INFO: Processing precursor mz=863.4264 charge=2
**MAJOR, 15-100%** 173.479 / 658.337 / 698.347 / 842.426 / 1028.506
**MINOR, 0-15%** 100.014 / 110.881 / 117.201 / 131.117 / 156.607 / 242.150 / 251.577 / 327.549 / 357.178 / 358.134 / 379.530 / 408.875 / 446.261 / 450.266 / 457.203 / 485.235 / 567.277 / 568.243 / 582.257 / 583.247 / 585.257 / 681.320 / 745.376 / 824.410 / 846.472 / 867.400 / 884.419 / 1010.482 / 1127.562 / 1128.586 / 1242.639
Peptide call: LQDQNVWPSPDAVEK (confidence 0.99)
Mods: none
Molecular formula: C76H116N20O26
Calculated monoisotopic mass: 1724.8370 Da
Precursor error: +0.7 ppm
Source protein: RNA-binding protein (slr1, B6JXA2)
Position in protein: 120-134
Observed mass: 1724.838 Da
Stretches of unproven order: L1-Q2, N5-V6, P10-D11, A12-K15
Peak annotations: y(4) at 446.261, y(6) at 658.337, y(7) at 745.376, y(8) at 842.426, y(9) at 1028.506, b(2) at 242.150, b(3) at 357.178, b(4) at 485.235, b(6) at 698.347, b(7) at 884.419, y(8)-H2O at 824.410, b(5)-NH3 at 582.257, b(6)-NH3 at 681.320, b(7)-NH3 at 867.400, int DQN at 358.134, int DQNV at 457.203, int PSPDAV at 567.277

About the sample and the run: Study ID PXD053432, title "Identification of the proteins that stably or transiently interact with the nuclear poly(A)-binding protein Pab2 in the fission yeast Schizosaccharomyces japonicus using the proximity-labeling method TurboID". Derived from Schizosaccharomyces japonicus. Sample details: material: vegetative cells; genotype: Pab2-TurboID fusion; treatment: bait: Pab2-TurboID proximity labeling; extract: streptavidin enrichment of biotinylated proteins. Digested with trypsin. The instrument in this experiment was Orbitrap Fusion; ions were fragmented by HCD.